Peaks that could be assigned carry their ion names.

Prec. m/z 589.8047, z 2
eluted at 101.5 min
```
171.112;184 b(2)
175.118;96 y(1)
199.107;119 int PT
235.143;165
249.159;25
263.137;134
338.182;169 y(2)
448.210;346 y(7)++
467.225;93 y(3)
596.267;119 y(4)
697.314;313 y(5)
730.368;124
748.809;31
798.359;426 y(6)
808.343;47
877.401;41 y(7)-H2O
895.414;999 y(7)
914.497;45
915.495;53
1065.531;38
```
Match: LGIPTTEEYR
Confidence in the match: 99%
PTMs: none | Calculated monoisotopic mass: 1177.5979 Da | Precursor error: -2.6 ppm | Explained intensity: 81% | Bond coverage: 8 of 9 | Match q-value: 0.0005 | Stretches of unproven order: L1-G2

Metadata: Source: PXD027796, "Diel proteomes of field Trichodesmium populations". Conditions of this sample: organism: Trichodesmium; material: colonies of mixed morphology; setting: open ocean surface, subtropical Atlantic; extract: SDS protein extract, tryptic digest. Proteins were digested with trypsin. The mass spectrometer used for acquisition was Q Exactive HF.